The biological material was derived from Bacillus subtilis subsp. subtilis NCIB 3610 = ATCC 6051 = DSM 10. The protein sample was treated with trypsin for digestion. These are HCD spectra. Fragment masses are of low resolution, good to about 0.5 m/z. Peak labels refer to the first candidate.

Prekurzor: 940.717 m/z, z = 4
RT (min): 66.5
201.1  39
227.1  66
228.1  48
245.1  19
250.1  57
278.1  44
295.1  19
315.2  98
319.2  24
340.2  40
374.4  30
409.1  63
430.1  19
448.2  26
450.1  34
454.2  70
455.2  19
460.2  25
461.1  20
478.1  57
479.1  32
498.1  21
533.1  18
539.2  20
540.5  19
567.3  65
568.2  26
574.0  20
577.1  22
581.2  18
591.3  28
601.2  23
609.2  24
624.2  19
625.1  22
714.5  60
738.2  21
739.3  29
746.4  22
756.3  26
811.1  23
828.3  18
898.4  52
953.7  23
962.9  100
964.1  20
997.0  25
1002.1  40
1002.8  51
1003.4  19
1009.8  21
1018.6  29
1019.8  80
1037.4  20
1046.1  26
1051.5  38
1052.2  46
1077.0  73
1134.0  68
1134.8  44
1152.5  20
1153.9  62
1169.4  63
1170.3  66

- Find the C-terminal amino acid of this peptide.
  Aspartate, symbol D.

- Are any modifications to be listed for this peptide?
  No, none to report.

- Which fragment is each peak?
  y17^2 962.9, b3 315.2, y19^2 1077.0, y20^2 1134.0, y21^2 1169.4, y6 714.5, b4 478.1, y16^2 898.4, b2 201.1, y28^3 1051.5, b6-17 739.3, b5-18 591.3, b6 756.3, y4 448.2, b4-18 460.2, b5 609.2, y3 319.2, y17-18^2 953.7, y14^2 811.1, y5 577.1, y9 1037.4, y2-17 245.1, y4-18 430.1

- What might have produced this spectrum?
  SINYMFPELNITANDIESSWAGLRPLIHEEGKD (very high, 99%)

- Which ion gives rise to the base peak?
  The peak at m/z 962.9 belongs to y17^2, i.e. the last 17 residues (ESSWAGLRPLIHEEGKD), charge 2+.

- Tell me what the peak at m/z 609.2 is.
  m/z 609.2 represents b5, namely the first 5 residues (SINYM), charge 1+.